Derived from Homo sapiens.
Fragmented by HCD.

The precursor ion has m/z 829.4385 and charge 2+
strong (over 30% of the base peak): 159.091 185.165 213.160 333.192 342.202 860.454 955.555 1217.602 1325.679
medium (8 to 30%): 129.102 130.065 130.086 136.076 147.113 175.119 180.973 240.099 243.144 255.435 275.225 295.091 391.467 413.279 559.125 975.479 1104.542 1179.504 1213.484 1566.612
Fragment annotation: b3 = 342.20, a2 = 185.17, b2 = 213.16, y6 = 860.45, b11 = 1325.68, W immonium = 159.09, y2 = 333.19, y9 = 1217.60, y1 = 147.11, y7 = 975.48, y1-17 = 130.09, y1-18 = 129.10
Proposed peptides: {"VLEVLEDGRQWWK": "99%"}
Molecular formula: C77H116N20O21; Calculated mass: 1656.8624 Da; Share of listed intensity explained: 61%; Backbone bonds with an ion: 7 of 12; Species: Homo sapiens; Neutral mass: 1656.862 Da; Stretches of unproven order: V1-L2, L5-E6, G8-W11